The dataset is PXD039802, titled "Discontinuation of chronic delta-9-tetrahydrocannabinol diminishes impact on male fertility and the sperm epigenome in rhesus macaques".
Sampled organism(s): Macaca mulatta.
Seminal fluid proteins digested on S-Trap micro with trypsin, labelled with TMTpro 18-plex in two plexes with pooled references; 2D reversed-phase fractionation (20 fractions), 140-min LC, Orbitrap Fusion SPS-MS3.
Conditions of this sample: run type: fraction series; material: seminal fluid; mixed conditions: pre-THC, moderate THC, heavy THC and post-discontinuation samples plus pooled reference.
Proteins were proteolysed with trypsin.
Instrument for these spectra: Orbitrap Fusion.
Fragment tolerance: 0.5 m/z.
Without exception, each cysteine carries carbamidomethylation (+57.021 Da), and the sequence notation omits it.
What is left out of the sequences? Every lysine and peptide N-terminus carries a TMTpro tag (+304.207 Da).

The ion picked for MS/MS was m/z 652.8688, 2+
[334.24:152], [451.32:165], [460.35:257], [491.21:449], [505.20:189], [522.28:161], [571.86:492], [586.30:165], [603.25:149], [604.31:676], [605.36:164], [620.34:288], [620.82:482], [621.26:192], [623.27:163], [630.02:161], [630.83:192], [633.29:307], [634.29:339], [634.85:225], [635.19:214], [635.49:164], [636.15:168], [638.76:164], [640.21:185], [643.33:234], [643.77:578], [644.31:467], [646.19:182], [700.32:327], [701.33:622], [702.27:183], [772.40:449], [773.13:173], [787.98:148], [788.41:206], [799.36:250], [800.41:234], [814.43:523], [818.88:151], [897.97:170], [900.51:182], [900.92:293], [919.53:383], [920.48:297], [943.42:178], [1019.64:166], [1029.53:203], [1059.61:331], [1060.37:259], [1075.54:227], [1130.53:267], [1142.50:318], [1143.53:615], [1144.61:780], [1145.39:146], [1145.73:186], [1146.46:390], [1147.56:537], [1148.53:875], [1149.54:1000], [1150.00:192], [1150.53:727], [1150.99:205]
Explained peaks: 701.33 y6; 814.43 y7; 943.42 y8; 491.21 b2; 772.40 b5; 1029.53 b7; 1130.53 b8; 334.24 a1; 586.30 b3-H2O or y5-H2O; 604.31 y5 or b3; 643.77 p-H2O²⁺; 702.27 y6 iso1
Proposed peptide: GELPAWATR
Confidence: 0.99
PTMs: only the fixed ones; Molecular formula: C53[13C]7H94N14[15N]2O16; Calculated mass: 1303.7209 Da; Precursor neutral mass: 1303.723 Da